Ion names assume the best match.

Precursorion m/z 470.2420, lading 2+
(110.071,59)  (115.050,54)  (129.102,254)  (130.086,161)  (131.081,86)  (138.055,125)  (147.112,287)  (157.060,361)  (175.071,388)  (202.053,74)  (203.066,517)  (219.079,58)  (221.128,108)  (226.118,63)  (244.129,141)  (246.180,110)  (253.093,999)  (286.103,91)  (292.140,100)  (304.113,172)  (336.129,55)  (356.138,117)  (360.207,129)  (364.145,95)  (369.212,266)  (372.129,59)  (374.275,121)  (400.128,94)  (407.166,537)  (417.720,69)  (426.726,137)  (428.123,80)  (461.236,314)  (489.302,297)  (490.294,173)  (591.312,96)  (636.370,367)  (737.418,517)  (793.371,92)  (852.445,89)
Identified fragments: 147.112 is y1 +K; 246.180 is y2 +V; 374.275 is y3 +K; 489.302 is y4 +D; 636.370 is y5 +F; 737.418 is y6 +T; 369.212 is y6++; 852.445 is y7 +D; 426.726 is y7++; 203.066 is b2 +SD; 304.113 is b3 +T; 793.371 is b7; 129.102 is y1-H2O; 130.086 is y1-NH3; 360.207 is y6-H2O++; 417.720 is y7-H2O++; 286.103 is b3-H2O; 175.071 is a2; 461.236 is precursor-H2O++; 244.129 is DK internal
Peptide call: SDTFDKVK
Reliability: secure
Close rivals: -
Explained intensity: 57%; Cleavages seen: 7 of 7; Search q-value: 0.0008; Protein: Periplasmic chaperone Spy (spy, P77754); Protein positions: 93-100; Termini: one end was not made by the enzyme; Order not shown by the fragments: none

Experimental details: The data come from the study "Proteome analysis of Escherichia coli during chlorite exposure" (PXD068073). Organism(s): Escherichia coli. Digest: trypsin. The spectra were recorded on Orbitrap Astral.